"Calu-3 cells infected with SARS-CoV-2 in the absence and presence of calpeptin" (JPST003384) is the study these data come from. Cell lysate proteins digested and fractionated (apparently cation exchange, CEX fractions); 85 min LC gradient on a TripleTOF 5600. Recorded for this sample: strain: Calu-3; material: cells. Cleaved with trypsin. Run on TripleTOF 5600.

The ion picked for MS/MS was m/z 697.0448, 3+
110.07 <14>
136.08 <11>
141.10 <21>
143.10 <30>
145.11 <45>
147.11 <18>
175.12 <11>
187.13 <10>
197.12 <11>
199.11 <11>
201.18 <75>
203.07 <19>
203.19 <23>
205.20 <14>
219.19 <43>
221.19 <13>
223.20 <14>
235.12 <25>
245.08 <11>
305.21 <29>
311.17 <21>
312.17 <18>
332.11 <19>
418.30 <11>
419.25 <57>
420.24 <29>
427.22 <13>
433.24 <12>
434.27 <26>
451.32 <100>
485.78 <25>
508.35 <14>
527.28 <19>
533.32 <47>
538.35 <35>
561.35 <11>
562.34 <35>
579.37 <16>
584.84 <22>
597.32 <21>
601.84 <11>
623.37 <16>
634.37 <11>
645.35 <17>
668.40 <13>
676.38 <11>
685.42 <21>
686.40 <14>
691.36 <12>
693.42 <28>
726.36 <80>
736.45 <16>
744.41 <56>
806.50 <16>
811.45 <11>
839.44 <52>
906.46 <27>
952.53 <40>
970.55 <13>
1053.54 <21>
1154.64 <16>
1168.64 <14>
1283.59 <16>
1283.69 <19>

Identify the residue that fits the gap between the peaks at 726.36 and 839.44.
The step is 113.08; leucine or isoleucine (L/I) has residue mass 113.08 and matches it.

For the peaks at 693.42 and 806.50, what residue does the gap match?
Gap 113.08: leucine or isoleucine (L/I), residue mass 113.08.

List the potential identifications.
(+304.21)-EYELLSDELNQK(+304.21)
Assignment confidence: 99%
Alternatives: -

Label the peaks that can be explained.
y1 at 451.32, b3 at 726.36, b4 at 839.44, b5 at 952.53, y2-NH3 at 562.34, whole tag at 305.21, y3 at 693.42, b2 at 597.32, int(SDE) at 332.11, y2 at 579.37, y4 at 806.50, y3-NH3 at 676.38, immonium Y at 136.08, a4 at 811.45

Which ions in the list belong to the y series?
y1, y2, y3 and y4.

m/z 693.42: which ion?
m/z 693.42, ion y3, the last 3 residues (NQK), charge 1+.

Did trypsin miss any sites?
None.